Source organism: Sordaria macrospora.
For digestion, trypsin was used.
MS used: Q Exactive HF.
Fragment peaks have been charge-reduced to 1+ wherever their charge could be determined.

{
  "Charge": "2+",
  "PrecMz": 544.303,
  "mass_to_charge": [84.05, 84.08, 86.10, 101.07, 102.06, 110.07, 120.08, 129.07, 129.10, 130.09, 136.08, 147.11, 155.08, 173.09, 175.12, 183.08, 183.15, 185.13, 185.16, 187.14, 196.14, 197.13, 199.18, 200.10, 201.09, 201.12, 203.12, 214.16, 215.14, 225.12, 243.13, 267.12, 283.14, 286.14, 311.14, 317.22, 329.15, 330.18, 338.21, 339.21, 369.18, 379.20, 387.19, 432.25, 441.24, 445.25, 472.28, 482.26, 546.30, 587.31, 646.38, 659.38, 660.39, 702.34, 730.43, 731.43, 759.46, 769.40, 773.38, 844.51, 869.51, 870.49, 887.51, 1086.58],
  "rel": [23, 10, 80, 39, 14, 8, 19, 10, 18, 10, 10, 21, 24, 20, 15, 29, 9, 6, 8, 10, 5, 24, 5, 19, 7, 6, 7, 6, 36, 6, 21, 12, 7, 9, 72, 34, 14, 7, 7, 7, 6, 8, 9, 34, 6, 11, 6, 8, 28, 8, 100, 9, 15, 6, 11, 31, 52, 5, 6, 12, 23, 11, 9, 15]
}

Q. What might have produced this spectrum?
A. EAQITIDGLK, 99%

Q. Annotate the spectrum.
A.
imm. E-H2O: 84.05
imm. K-NH3: 84.08
imm. L/I: 86.10
imm. Q: 101.07
a1: 102.06
y1-H2O: 129.10
y1-NH3: 130.09
y1: 147.11
a2: 173.09
b2-H2O: 183.08
internal IT-CO: 187.14
internal IT-H2O: 197.13
internal AQ: 200.10
b2: 201.09
internal IT: 215.14
internal IDG: 286.14
b3-H2O: 311.14
y3: 317.22
b3: 329.15
internal TIDG: 387.19
y4: 432.25
y6: 646.38
y7: 759.46
y8-H2O: 869.51
y8-NH3: 870.49

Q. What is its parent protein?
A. Kinesin-like protein (SMACR_04781, A0A8S9A8R2), residues 506 to 515.

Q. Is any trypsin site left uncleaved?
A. Zero missed sites.

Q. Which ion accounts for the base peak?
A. m/z: 646.38 | Ion: y6 | Description: the last 6 residues (TIDGLK), charge 1+